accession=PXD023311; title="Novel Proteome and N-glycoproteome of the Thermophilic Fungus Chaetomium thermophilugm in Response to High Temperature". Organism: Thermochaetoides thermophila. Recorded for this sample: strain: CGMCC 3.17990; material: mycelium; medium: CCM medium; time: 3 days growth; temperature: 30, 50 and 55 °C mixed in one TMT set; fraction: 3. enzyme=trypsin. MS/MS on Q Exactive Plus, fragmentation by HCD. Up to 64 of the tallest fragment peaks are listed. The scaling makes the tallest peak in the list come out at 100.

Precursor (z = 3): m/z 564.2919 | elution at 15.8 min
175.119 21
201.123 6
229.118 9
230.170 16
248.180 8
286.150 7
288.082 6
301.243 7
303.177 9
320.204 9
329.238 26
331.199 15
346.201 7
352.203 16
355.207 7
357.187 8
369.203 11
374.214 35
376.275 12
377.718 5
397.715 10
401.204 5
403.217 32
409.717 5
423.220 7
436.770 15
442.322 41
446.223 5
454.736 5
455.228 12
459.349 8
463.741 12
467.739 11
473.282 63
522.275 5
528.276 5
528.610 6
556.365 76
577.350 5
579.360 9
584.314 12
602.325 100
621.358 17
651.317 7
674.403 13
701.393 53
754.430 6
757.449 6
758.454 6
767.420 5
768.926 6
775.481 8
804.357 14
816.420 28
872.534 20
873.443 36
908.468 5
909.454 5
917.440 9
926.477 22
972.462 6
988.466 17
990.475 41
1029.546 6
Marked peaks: y1 175.119, y2 303.177, y3 374.214, y4 473.282, y5 602.325, y6 701.393, y7 816.420, y8 873.443, y9 988.466, b1 329.238, b2 442.322, b3 556.365, b7 990.475, y2-NH3 286.150, y3-NH3 357.187, y5-H2O 584.314, b5-CH4SO 754.430, b7-CH4SO 926.477, b7-H2O 972.462, a1 301.243, internal-VE-CO 201.123, internal-VE 229.118, internal-DGD 288.082, cleaved tag 230.170
Sequence: [TMT6plex]-VINM[Oxidation]DGDVEVAQR
Estimated confidence: 0.99
Modifications: a TMT 6/10/11-plex tag on the N-terminus and oxidation on M4; Precursor error: -1.2 ppm; Explained intensity: 63%; Bonds covered: 12 of 12; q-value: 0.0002; Species: Chaetomium thermophilum; Order not fixed by the main ion series: none